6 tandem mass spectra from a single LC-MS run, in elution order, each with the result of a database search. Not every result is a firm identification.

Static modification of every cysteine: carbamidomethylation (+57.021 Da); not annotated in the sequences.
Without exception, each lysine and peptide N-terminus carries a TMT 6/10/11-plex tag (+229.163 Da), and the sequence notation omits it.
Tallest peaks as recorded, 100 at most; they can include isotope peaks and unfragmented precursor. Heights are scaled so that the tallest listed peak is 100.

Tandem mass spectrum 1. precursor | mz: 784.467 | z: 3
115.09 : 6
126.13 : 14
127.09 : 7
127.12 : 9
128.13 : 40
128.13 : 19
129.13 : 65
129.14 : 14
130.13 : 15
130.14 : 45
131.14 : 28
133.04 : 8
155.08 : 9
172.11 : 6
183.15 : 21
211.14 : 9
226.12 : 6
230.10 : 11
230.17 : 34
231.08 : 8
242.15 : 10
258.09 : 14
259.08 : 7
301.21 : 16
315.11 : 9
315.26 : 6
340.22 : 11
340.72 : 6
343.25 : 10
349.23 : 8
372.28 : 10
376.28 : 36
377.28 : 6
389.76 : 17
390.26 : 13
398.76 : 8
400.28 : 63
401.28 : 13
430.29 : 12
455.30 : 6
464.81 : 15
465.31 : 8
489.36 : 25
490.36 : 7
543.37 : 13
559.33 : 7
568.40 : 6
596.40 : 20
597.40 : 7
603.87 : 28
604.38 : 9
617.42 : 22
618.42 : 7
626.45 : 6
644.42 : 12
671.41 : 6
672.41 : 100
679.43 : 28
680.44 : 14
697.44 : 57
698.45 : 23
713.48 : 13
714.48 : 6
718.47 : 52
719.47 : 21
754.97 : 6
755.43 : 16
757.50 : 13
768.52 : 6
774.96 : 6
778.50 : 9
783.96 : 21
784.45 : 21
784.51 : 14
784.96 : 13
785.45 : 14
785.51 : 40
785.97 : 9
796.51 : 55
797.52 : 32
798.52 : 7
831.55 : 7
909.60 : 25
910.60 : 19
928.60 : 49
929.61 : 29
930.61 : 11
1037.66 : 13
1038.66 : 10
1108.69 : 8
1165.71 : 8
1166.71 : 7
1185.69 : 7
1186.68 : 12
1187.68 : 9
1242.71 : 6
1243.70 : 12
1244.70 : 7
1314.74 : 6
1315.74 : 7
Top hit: AVPVTVIQAGPCPITQIK via the M+1 peak (confidence 0.90)
Ions assigned:
  129.13 reporter
  400.28 b2
  697.44 b5
  796.51 b6
  718.47 y4
  928.60 y6
  130.14 reporter
  128.13 reporter
  376.28 y1
  230.17 tag ion
  797.52 b6 isotope
  929.61 y6 isotope
  131.14 reporter
  679.43 b5-H2O
  909.60 b7
  489.36 y2
  698.45 b5 isotope
  617.42 y3
  183.15 internal-PI-CO
  719.47 y4 isotope
  596.40 b4
  910.60 b7 isotope
  128.13 reporter
  301.21 b1
  130.13 reporter
  464.81 y6++
  129.14 reporter
  258.09 internal-PC
  126.13 reporter
  680.44 b5-H2O isotope
  1037.66 b8
  401.28 b2 isotope
  1243.70 y9 isotope
  1186.68 y8 isotope
  230.10 internal-PC-CO
  930.61 y6 2nd isotope
  242.15 internal-IQ
  1038.66 b8 isotope
  372.28 a2
  778.50 b6-H2O
  315.11 internal-GPC
  211.14 internal-PI
  155.08 internal-GP
  127.12 reporter
  1187.68 y8 2nd isotope
  465.31 y6++ isotope
  1165.71 b10
  133.04 Imm-C(cam)
  1108.69 b9
  1244.70 y9 2nd isotope
  798.52 b6 2nd isotope
  490.36 y2 isotope
  831.55 y5
  1185.69 y8
  127.09 internal-GP-CO
  618.42 y3 isotope
  1166.71 b10 isotope
  597.40 b4 isotope
  768.52 a6
  1242.71 y9
  568.40 a4
  377.28 y1 isotope
  226.12 internal-AGP

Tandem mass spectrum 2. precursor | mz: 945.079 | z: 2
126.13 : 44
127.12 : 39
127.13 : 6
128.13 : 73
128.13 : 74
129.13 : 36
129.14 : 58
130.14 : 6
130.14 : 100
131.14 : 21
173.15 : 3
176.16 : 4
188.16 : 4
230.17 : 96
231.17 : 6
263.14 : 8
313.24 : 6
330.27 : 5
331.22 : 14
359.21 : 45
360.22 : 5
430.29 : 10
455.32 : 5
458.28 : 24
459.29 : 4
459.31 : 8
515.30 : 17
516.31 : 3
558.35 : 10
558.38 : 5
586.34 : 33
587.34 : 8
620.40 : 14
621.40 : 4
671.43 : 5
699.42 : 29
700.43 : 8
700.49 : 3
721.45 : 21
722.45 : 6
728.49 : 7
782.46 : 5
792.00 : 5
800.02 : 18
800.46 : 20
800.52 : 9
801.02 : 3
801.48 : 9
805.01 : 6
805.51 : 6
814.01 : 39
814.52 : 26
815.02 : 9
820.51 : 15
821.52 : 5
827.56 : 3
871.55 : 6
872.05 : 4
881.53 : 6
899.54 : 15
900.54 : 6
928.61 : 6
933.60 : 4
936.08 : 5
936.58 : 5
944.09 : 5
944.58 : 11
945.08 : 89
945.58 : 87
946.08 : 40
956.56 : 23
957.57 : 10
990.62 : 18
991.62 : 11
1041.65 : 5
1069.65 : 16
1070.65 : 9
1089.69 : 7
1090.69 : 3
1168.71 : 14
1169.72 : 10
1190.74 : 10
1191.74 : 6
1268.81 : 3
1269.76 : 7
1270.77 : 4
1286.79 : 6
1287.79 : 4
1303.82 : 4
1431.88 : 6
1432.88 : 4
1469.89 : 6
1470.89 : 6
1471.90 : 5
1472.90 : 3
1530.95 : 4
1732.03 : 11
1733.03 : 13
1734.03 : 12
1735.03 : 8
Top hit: EVGALTVGIVTKPF (confidence 0.99)
Ions assigned:
  130.14 reporter
  230.17 tag ion
  945.08 prec++
  945.58 prec++ isotope
  128.13 reporter
  128.13 reporter
  129.14 reporter
  359.21 b1
  126.13 reporter
  946.08 prec++ 2nd isotope
  814.01 b12++
  127.12 reporter
  129.13 reporter
  586.34 b4
  699.42 b5
  814.52 b12++ isotope
  458.28 b2
  956.56 b8
  131.14 reporter
  721.45 y4
  990.62 y7
  515.30 b3
  1069.65 b9
  820.51 y5
  899.54 b7
  331.22 a1
  620.40 y3
  1168.71 b10
  991.62 y7 isotope
  957.57 b8 isotope
  430.29 a2
  1190.74 y9
  1169.72 b10 isotope
  558.35 a4
  1070.65 b9 isotope
  815.02 b12++ 2nd isotope
  459.31 internal-TK
  587.34 b4 isotope
  263.14 y2
  700.43 b5 isotope
  1269.76 b11
  1089.69 y8
  805.51 b12-H2O++ isotope
  1286.79 y10-NH3
  881.53 b7-H2O
  1431.88 y12
  130.14 reporter
  722.45 y4 isotope
  900.54 b7 isotope
  805.01 b12-H2O++
  871.55 a7
  127.13 reporter
  231.17 tag ion isotope
  1191.74 y9 isotope
  360.22 b1 isotope
  671.43 a5
  821.52 y5 isotope
  782.46 b6-H2O
  936.58 prec-H2O++ isotope
  1041.65 a9
  455.32 internal-KP
  558.38 internal-VTK
  936.08 prec-H2O++
  1303.82 y10
  459.29 b2 isotope
  1270.77 b11 isotope
  933.60 y6
  1432.88 y12 isotope
  621.40 y3 isotope
  1530.95 y13
  1287.79 y10-NH3 isotope
  516.31 b3 isotope
  1090.69 y8 isotope

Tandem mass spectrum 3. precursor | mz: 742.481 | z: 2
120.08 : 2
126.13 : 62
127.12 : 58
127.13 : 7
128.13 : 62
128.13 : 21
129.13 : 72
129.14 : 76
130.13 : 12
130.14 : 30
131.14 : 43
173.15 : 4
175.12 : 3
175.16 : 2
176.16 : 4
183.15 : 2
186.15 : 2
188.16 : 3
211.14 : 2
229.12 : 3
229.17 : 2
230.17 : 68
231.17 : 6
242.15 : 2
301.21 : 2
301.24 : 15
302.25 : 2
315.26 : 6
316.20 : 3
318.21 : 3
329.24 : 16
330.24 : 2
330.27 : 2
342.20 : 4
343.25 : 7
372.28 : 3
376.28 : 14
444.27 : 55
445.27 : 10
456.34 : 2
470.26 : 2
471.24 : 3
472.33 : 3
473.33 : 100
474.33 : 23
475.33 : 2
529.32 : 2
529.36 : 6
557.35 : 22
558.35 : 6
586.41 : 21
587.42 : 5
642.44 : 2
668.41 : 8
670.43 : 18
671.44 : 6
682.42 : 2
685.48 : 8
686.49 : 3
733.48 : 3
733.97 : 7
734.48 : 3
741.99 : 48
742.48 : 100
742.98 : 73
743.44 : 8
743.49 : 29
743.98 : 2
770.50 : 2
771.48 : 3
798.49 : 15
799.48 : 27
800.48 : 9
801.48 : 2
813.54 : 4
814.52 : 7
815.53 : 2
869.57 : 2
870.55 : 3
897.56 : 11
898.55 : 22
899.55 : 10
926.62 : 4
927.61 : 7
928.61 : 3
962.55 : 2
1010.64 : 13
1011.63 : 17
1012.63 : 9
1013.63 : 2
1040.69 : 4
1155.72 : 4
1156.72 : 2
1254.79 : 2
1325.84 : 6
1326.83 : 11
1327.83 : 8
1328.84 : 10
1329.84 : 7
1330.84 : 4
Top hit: VDILQ(deam)VLPK (confidence 0.99)
Ions assigned:
  742.48 prec++
  473.33 y2
  129.14 reporter
  742.98 prec++ isotope
  129.13 reporter
  230.17 tag ion
  126.13 reporter
  128.13 reporter
  127.12 reporter
  444.27 b2
  131.14 reporter
  130.14 reporter
  743.49 prec++ 2nd isotope
  799.48 b5
  474.33 y2 isotope
  557.35 b3
  898.55 b6
  128.13 reporter
  586.41 y3
  670.43 b4
  1011.63 b7
  329.24 b1
  301.24 a1
  376.28 y1
  130.13 reporter
  445.27 b2 isotope
  899.55 b6 isotope
  1012.63 b7 isotope
  800.48 b5 isotope
  685.48 y4
  127.13 reporter
  814.52 y5
  927.61 y6
  231.17 tag ion isotope
  671.44 b4 isotope
  529.36 a3
  558.35 b3 isotope
  587.42 y3 isotope
  1155.72 y8
  342.20 internal-DIL
  1040.69 y7
  733.48 prec-H2O++
  686.49 y4 isotope
  771.48 a5
  928.61 y6 isotope
  229.12 internal-DI
  870.55 a6
  471.24 internal-DILQ(deam)
  330.24 b1 isotope
  475.33 y2 2nd isotope
  642.44 a4
  1013.63 b7 2nd isotope
  801.48 b5 2nd isotope
  1156.72 y8 isotope
  743.98 prec++ 3rd isotope
  211.14 internal-LP
  302.25 a1 isotope
  815.53 y5 isotope
  183.15 internal-LP-CO

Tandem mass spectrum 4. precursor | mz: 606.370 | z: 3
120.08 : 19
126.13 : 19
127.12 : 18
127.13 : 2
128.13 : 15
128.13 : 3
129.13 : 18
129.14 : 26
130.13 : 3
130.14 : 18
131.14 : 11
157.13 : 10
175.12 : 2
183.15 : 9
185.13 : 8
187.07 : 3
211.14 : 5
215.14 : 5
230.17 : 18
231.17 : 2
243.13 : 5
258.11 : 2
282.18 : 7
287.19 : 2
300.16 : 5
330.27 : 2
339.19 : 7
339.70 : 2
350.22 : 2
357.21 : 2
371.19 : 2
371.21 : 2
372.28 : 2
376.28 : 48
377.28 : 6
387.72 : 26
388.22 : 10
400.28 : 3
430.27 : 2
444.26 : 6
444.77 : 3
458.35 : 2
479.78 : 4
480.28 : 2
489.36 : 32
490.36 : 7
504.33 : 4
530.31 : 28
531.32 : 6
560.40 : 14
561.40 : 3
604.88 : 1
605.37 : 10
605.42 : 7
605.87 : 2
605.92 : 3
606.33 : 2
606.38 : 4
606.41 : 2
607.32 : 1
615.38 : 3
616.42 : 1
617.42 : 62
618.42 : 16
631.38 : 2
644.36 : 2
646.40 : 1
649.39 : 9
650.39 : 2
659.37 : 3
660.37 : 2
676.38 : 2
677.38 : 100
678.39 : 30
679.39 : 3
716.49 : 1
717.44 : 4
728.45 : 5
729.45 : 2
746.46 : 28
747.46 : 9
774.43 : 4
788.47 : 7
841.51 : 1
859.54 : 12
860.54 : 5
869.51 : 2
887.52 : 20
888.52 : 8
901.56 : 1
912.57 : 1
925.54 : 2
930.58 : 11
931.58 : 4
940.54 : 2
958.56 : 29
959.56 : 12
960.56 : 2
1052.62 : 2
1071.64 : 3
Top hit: no peptide assigned

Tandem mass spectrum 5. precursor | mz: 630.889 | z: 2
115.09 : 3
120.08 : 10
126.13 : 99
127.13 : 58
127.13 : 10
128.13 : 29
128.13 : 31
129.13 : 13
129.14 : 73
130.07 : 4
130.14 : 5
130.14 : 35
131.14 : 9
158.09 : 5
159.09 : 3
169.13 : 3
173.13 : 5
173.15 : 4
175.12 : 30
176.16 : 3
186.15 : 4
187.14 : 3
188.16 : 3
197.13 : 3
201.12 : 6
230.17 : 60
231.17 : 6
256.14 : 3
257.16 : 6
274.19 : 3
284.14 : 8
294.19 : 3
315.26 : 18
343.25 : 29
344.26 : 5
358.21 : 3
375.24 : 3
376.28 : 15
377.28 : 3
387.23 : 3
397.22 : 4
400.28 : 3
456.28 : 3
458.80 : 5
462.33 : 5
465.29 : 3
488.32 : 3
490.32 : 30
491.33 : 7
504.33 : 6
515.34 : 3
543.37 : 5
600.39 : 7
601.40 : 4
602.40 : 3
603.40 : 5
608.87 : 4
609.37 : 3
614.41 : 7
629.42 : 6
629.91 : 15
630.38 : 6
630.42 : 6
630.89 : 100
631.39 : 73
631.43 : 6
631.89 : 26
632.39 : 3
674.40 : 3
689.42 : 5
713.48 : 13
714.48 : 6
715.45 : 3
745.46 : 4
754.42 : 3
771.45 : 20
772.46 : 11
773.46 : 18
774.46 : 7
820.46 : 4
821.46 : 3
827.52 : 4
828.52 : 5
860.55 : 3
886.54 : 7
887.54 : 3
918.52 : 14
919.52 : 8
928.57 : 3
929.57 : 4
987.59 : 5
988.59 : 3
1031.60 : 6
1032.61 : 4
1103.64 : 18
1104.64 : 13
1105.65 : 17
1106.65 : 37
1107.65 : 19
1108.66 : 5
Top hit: LFPWLTVR (confidence 0.99)
Ions assigned:
  630.89 prec++
  126.13 reporter
  631.39 prec++ isotope
  129.14 reporter
  230.17 tag ion
  127.13 reporter
  130.14 reporter
  128.13 reporter
  175.12 y1
  490.32 b2
  343.25 b1
  128.13 reporter
  631.89 prec++ 2nd isotope
  771.45 y6
  315.26 a1
  773.46 b4
  918.52 y7
  129.13 reporter
  772.46 y6 isotope
  127.13 reporter
  120.08 Imm-F
  131.14 reporter
  919.52 y7 isotope
  491.33 b2 isotope
  774.46 b4 isotope
  886.54 b5
  231.17 tag ion isotope
  257.16 y2-NH3
  987.59 b6
  462.33 a2
  344.26 b1 isotope
  158.09 y1-NH3
  130.14 reporter
  397.22 internal-PWL
  745.46 a4
  274.19 y2
  358.21 y3-NH3
  887.54 b5 isotope
  632.39 prec++ 3rd isotope
  754.42 y6-NH3
  375.24 y3
  674.40 y5
  988.59 b6 isotope
  488.32 y4
  159.09 Imm-W

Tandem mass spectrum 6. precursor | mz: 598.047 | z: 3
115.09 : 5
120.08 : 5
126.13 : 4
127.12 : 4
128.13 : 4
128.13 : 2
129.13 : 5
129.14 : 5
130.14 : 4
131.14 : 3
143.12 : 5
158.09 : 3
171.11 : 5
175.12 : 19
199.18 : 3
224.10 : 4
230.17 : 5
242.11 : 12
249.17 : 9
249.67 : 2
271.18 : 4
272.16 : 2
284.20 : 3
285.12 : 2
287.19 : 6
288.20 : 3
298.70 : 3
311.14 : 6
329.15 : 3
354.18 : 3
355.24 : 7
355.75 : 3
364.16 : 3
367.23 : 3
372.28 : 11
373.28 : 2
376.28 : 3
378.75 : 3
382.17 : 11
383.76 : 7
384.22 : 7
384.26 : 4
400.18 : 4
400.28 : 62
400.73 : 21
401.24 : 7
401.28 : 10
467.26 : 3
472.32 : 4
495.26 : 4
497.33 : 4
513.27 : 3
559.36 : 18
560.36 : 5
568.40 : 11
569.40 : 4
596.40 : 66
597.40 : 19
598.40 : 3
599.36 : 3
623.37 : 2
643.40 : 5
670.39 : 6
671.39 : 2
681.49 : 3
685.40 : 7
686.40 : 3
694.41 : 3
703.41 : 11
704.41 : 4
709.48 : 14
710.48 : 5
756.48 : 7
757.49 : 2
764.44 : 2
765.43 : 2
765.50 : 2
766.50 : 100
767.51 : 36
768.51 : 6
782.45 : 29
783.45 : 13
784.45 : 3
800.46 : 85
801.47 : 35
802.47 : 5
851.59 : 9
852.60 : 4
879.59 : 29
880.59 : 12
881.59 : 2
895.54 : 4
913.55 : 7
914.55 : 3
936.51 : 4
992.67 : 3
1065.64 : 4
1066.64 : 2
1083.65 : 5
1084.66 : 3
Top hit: GIPVLGLLP(ox)QSALLR (confidence 0.60)
Ions assigned:
  766.50 b6
  800.46 y7
  596.40 b4
  400.28 b2
  767.51 b6 isotope
  801.47 y7 isotope
  782.45 y7-H2O
  879.59 b7
  400.73 y7++
  175.12 y1
  597.40 b4 isotope
  559.36 y5
  709.48 b5
  783.45 y7-H2O isotope
  242.11 internal-P(ox)Q
  880.59 b7 isotope
  568.40 a4
  372.28 a2
  401.28 b2 isotope
  851.59 a7
  913.55 y8
  401.24 y7++ isotope
  768.51 b6 2nd isotope
  670.39 y6-NH3
  311.14 internal-P(ox)QS-H2O
  287.19 b1
  802.47 y7 2nd isotope
  1083.65 y10
  129.14 reporter
  171.11 internal-LG
  710.48 b5 isotope
  230.17 tag ion
  143.12 internal-LG-CO
  560.36 y5 isotope
  129.13 reporter
  271.18 y2-NH3
  130.14 reporter
  497.33 b3
  472.32 y4
  128.13 reporter
  126.13 reporter
  895.54 y8-H2O
  400.18 internal-P(ox)QSA
  127.12 reporter
  852.60 a7 isotope
  569.40 a4 isotope
  1065.64 y10-H2O
  131.14 reporter
  992.67 b8
  513.27 internal-P(ox)QSAL
  598.40 b4 2nd isotope
  288.20 y2
  329.15 internal-P(ox)QS
  914.55 y8 isotope
  284.20 internal-LGL
  681.49 a5
  367.23 internal-PVLG
  1084.66 y10 isotope
  784.45 y7-H2O 2nd isotope
  158.09 y1-NH3
  272.16 internal-SAL
  128.13 reporter
  881.59 b7 2nd isotope
  373.28 a2 isotope
  1066.64 y10-H2O isotope
  671.39 y6-NH3 isotope

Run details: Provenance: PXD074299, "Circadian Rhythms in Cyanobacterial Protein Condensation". Biological source: Synechococcus elongatus PCC 7942 = FACHB-805. The study asks how the circadian clock controls glycogen metabolism in the cyanobacterium Synechococcus elongatus PCC 7942, focusing on rhythmic condensation of glycogen synthase GlgA. Cells collected at dawn and dusk were separated into insoluble pellet and soluble supernatant fractions, and their proteomes were compared by TMT-labelled quantitative proteomics. Peptides were produced with trypsin as the protease. The fragmentation method was HCD, and the measurements were made on Orbitrap Fusion Lumos.